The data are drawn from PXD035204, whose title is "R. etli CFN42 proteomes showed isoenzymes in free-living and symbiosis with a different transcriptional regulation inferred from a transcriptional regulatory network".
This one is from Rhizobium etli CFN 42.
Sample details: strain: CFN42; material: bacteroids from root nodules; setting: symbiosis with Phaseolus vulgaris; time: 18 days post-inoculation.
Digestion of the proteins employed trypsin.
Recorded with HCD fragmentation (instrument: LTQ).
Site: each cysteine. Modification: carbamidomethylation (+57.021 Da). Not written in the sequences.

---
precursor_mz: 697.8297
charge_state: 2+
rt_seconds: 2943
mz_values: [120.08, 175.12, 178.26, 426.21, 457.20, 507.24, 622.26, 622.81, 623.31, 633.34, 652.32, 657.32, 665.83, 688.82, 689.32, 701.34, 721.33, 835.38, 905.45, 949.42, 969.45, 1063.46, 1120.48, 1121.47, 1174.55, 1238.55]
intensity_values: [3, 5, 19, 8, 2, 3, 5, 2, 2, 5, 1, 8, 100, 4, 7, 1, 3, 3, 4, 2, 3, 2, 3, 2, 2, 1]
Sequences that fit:
1) RGPDEM[Oxidation]SFANVR (prob. 90%)
Modifications: oxidation on M6
Molecular formula: C57H91N19O20S
Monoisotopic mass: 1393.6408 Da
Error: +2.9 ppm
Observed mass: 1393.645 Da
Stretches of unproven order: G2-D4, E5-N10
Fragment assignments:
120.08 → imm(F)
175.12 → y1
426.21 → b4
665.83 → p-CH4SO²⁺
688.82 → p-H2O²⁺
689.32 → p-NH3²⁺
905.45 → y8-CH4SO
969.45 → y8
1121.47 → b10
1174.55 → y11-CH4SO
1238.55 → y11
Probably mixed in: AGFGNNNVDTCAR (2+, m/z 698.31): y4 507.24, y5 622.26, y6 721.33, y7 835.38, y8 949.42, y9 1063.46, y10 1120.48